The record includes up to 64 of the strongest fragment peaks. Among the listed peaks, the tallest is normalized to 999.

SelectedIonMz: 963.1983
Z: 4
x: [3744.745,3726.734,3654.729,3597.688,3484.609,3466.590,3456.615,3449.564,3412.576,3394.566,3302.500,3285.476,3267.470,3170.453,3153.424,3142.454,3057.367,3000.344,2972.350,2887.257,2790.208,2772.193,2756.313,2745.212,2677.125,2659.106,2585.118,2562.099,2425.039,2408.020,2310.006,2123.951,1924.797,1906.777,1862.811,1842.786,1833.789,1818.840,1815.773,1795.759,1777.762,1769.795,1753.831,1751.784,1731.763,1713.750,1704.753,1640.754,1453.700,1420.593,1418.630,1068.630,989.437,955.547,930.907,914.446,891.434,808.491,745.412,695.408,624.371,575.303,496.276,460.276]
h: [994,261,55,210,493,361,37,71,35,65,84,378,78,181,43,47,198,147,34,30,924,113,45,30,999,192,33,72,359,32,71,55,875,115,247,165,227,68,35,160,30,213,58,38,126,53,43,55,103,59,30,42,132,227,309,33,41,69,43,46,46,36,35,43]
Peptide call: GRC[Carbamidomethyl]GGRM[Carbamidomethyl]FDC[Carbamidomethyl]RDVAFTVGEGEDHDIPIGIDKALE [0.20] / GRC[Carbamidomethyl]GGRMFDC[Carbamidomethyl]RDVAFTVGEGEDH[Carbamidomethyl]DIPIGIDKALE [0.05]
Localization is not certain.
Neutral mass: 3848.764 Da
Fragment ions, taking the likeliest candidate: 460.276 = y4, 575.303 = y5, 745.412 = y7, 955.547 = y9, 1068.630 = y10, 1818.840 = y32^2+, 1842.786 = b15, 2756.313 = y25

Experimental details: Biological source: Homo sapiens. Recorded for this sample: strain: HEK 293T cells (expression host); material: purified recombinant Sgk3 protein; extract: GluC digest. The proteins had been digested by Glu-C. The experiment used Q Exactive as its mass spectrometer. The peak lists were processed by MaxQuant, which moves fragments of known charge to their 1+ m/z.